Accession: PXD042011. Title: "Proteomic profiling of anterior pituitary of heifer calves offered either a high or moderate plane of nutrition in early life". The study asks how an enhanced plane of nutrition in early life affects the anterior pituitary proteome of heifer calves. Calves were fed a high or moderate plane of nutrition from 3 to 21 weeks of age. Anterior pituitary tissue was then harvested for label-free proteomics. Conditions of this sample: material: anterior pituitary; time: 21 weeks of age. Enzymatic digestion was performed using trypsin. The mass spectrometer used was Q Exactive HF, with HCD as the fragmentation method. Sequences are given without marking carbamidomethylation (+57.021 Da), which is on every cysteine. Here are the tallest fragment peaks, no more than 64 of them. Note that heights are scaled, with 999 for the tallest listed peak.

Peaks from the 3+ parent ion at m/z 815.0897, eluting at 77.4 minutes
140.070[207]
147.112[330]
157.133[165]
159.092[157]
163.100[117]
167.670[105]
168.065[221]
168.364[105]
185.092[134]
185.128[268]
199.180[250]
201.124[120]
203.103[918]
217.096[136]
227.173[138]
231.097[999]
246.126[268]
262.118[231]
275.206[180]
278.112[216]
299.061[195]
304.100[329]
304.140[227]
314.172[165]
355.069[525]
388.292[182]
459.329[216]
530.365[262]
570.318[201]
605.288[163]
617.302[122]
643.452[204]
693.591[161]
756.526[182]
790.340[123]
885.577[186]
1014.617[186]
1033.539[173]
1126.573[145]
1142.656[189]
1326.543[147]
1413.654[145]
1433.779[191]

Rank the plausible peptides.
1) TEFNLNQYYQQEELLAAIKK - firm

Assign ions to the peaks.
[(231.097, "b2"), (203.103, "a2"), (147.112, "y1"), (185.128, "internal LA"), (530.365, "y5"), (199.180, "internal LL-CO"), (262.118, "internal FN"), (459.329, "y4"), (643.452, "y6"), (1433.779, "y12"), (1142.656, "y10"), (1014.617, "y9"), (885.577, "y8"), (756.526, "y7"), (388.292, "y3"), (275.206, "y2"), (1033.539, "y17++"), (157.133, "internal LA-CO"), (605.288, "b5"), (227.173, "internal LL")]